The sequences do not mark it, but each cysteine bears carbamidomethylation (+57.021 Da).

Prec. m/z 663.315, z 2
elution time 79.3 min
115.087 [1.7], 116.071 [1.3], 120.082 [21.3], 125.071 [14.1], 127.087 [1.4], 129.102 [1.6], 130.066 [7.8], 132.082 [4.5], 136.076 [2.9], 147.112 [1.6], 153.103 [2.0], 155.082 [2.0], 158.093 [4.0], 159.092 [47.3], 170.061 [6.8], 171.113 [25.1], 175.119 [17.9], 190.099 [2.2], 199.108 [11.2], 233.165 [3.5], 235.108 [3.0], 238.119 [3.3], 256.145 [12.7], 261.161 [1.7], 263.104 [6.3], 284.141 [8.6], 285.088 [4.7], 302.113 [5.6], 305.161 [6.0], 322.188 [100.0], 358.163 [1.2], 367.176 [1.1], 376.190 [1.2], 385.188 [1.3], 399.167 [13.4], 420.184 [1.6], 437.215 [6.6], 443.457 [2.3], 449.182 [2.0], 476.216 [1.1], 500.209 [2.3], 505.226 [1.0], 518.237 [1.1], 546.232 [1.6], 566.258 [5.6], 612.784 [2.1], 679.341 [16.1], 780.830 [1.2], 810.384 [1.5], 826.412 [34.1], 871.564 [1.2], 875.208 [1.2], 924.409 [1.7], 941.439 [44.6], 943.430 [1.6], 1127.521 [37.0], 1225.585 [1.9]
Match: TPWDFLEDFR
Probability correct: 0.99
Mods: none; Chemical formula: C63H84N14O18; Theoretical neutral mass: 1324.6088 Da; Bonds covered: 9 of 9; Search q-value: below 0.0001; Residues whose order the peaks leave open: none
Explained peaks:
m/z 175.119: y(1)
m/z 322.188: y(2)
m/z 437.215: y(3)
m/z 566.258: y(4)
m/z 679.341: y(5)
m/z 826.412: y(6)
m/z 941.439: y(7)
m/z 1127.521: y(8)
m/z 612.784: y(9)²⁺
m/z 199.108: b(2)
m/z 385.188: b(3)
m/z 158.093: y(1)-NH3
m/z 305.161: y(2)-NH3
m/z 420.184: y(3)-NH3
m/z 924.409: y(7)-NH3
m/z 367.176: b(3)-H2O
m/z 171.113: a(2)
m/z 233.165: internal FL-CO
m/z 235.108: internal DF-CO
m/z 256.145: internal PW-CO
m/z 261.161: internal FL
m/z 263.104: internal DF
m/z 284.141: internal PW
m/z 302.113: internal WD
m/z 358.163: internal LED
m/z 376.190: internal DFL
m/z 399.167: internal PWD
m/z 449.182: internal WDF
m/z 546.232: internal PWDF
m/z 120.082: Imm-F
m/z 159.092: Imm-W

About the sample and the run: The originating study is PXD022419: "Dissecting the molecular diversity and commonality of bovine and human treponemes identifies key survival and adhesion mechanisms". Experimental condition: material: cell pellet. Digestion of the proteins employed trypsin. Spectra were acquired on Q Exactive.